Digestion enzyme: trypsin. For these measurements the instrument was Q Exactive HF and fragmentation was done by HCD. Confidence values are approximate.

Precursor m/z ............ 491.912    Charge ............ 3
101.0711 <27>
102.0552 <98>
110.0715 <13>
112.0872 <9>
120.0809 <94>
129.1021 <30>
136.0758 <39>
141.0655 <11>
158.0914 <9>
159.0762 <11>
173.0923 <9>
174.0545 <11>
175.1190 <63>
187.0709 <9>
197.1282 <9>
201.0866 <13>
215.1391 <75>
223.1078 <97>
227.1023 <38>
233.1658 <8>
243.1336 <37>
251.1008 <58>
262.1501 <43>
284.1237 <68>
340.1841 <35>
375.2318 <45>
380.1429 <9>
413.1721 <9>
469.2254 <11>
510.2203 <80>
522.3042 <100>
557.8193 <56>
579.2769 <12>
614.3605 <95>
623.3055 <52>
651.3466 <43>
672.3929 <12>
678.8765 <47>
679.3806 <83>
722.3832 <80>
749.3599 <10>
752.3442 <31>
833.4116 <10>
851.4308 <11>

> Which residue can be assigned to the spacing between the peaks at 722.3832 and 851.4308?
Gap: 129.0476 | Match: glutamate (E) | Residue mass: 129.0426

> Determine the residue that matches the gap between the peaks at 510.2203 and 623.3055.
Peak-to-peak difference 113.0852; matches leucine or isoleucine (L/I), residue mass 113.0841.

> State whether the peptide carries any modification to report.
No modifications to list.

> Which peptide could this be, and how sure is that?
- PADPELEAEFLSR - very high

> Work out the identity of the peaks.
Imm-E 102.0552, Imm-R-17 112.0872, Imm-F 120.0809, y1-17 158.0914, internal AD-28 159.0762, internal EA-28 173.0923, y1 175.1190, internal AD 187.0709, internal EA 201.0866, internal EL-28 215.1391, internal PE 227.1023, internal EL 243.1336, y2 262.1501, b3 284.1237, internal PEL 340.1841, y3 375.2318, b5 510.2203, y4 522.3042, b6 623.3055, y5 651.3466, y6 722.3832, b7 752.3442, y7-18 833.4116, y7 851.4308

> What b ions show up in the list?
b3, b5, b6 and b7.

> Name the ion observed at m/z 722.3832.
Ion: y6. m/z: 722.3832. Corresponds to the last 6 residues (AEFLSR), charge 1+.

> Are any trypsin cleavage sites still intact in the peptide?
No missed cleavages.